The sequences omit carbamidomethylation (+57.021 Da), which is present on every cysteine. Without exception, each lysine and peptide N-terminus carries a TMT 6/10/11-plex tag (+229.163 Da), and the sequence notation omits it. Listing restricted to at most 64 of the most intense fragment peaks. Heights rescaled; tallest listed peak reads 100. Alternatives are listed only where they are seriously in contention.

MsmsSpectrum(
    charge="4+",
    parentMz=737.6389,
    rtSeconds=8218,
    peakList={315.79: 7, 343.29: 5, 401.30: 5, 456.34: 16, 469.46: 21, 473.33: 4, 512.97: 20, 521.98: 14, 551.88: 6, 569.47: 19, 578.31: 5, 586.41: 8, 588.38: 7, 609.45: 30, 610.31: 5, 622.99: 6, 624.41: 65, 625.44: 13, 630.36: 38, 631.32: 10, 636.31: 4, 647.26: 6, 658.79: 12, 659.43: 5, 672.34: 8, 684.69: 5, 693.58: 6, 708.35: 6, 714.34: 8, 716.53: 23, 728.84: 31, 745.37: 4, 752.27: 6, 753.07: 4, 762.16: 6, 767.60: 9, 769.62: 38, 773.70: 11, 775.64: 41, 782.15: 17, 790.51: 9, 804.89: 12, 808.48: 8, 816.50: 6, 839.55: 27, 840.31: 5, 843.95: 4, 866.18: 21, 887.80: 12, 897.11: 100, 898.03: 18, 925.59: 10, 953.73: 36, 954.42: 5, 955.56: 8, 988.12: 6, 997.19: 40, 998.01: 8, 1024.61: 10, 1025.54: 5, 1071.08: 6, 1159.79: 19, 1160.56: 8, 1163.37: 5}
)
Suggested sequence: LLPAPSFSLDDMDVDKDPGGMLR (99%)
Elemental formula: C124[13C]8H213N29[15N]2O40S2
Monoisotopic mass: 2946.5237 Da
Share of listed intensity explained: 64%
Bonds covered: 15 of 22
From protein: Rho guanine nucleotide exchange factor 16 (ARHGEF16, Q5VV41)
Organism: Homo sapiens
Order not shown by the fragments: P3-A4, P5-S6, P18-R23
Assigned peaks: y6++ 315.79, b1+ 343.29, y3-H2O+ 401.30, b2+ 456.34, y12+++ or b8++ 521.98, y8++ 551.88, y9++ 609.45, b4+ 624.41, b4+ isotope 625.44, y6+ 630.36, y6+ isotope 631.32, y10++ 658.79, y17+++ 714.34, y11++ 716.53, y7+ 745.37, y19+++ 775.64, y12++ 782.15, b6-H2O+ 790.51, b6+ 808.48, b13++ 816.50, y13++ 839.55, b14++ 866.18, y14++ 897.11, y15++ 953.73, b7+ 955.56, y16++ 997.19, b8-H2O+ 1024.61, b8-H2O+ isotope 1025.54, b17++ 1159.79

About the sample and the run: Origin (species): Homo sapiens. Peptides were generated by digestion with trypsin. The spectra come from Orbitrap Fusion Lumos, and fragmentation was by CID. MS2 resolution: low (0.5 m/z tolerance).